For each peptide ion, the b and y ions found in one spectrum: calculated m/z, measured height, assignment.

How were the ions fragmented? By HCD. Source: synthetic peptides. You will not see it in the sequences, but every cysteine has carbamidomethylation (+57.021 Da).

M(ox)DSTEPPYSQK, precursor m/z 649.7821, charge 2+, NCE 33
147.113[4%] "y1"
263.070[34%] "b2"
275.171[2%] "y2"
311.663[1%] "y5²⁺"
350.102[8%] "b3"
360.190[4%] "y6²⁺"
362.203[10%] "y3"
451.149[2%] "b4"
525.267[3%] "y4"
580.192[2%] "b5"
622.320[14%] "y5"
677.245[1%] "b6"
719.372[100%] "y6"
774.297[1%] "b7"
848.415[6%] "y7"
937.361[1%] "b8"
949.463[10%] "y8"
1024.393[1%] "b9"
1036.495[11%] "y9"
1151.521[4%] "y10"

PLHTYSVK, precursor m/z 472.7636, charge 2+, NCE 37
147.113[100%] "y1"
211.144[11%] "b2"
246.181[21%] "y2"
306.661[2%] "b5²⁺"
333.213[24%] "y3"
348.203[17%] "b3"
350.177[5%] "b6²⁺"
367.695[51%] "y6²⁺"
424.237[10%] "y7²⁺"
449.251[10%] "b4"
496.277[41%] "y4"
597.324[65%] "y5"
699.346[10%] "b6"
734.383[53%] "y6"
847.467[15%] "y7"

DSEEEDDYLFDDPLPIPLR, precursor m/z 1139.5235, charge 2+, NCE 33
175.119[17%] "y1"
203.066[4%] "b2"
332.109[6%] "b3"
385.256[42%] "y3"
461.151[8%] "b4"
595.393[32%] "y5"
705.221[5%] "b6"
805.529[100%] "y7"
820.248[4%] "b7"
920.556[17%] "y8"
983.311[5%] "b8"
1035.583[16%] "y9"
1182.652[35%] "y10"
1295.736[22%] "y11"
1458.799[9%] "y12"
1573.826[8%] "y13"
1688.853[8%] "y14"
1817.896[5%] "y15"